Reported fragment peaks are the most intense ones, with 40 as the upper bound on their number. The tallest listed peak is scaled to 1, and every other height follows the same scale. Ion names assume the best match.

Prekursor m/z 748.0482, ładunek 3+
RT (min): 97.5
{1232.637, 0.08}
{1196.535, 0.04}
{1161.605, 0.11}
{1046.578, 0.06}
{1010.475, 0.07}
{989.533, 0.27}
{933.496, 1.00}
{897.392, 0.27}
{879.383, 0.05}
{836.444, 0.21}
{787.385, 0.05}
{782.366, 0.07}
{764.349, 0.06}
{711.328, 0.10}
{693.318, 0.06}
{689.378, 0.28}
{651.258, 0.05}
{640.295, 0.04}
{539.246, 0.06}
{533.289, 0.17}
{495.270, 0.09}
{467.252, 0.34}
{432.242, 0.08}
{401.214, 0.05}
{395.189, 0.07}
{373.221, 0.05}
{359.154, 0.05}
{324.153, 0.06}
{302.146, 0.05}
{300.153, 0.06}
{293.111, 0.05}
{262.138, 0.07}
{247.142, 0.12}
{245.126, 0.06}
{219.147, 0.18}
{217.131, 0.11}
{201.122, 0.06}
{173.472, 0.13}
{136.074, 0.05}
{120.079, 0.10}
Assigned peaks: 262.138 y2 +DK, 432.242 y4 +GL, 533.289 y5 +T, 689.378 y7 +GV, 836.444 y8 +F, 933.496 y9 +P, 467.252 y9²⁺, 1046.578 y10 +L, 1161.605 y11 +D, 1232.637 y12 +A, 247.142 b2 +VF, 539.246 b4 +YE, 640.295 b5 +T, 711.328 b6 +A, 782.366 b7 +A, 897.392 b8 +D, 1010.475 b9 +I, 1196.535 b11 +AD, 693.318 b6-H2O, 764.349 b7-H2O, 879.383 b8-H2O, 219.147 a2, 201.122 int VT, 217.131 int PF-CO, 245.126 int PF, 293.111 int YE, 300.153 int ADI, 302.146 int PFG, 359.154 int TAAD, 401.214 int PFGV, 120.079 imm F, 136.074 imm Y
First choice: VFYETAADIADLPFGVTGLDK
Posterior probability: 99%
PTMs: none | Formula: C104H156N22O33 | Calculated mass: 2241.1205 Da | Intensity explained: 84% | Order not shown by the fragments: V1-F2, Y3-E4, G15-V16, G18-L19, D20-K21

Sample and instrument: Organism(s): Labeo rohita. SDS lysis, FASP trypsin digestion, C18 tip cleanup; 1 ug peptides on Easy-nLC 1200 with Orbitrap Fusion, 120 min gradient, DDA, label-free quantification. Experimental condition: material: intestine tissue; treatment: vehicle (PBS injection); time: 48 hours post infection. The proteins were cleaved with trypsin. Recorded with HCD fragmentation (instrument: Orbitrap Fusion).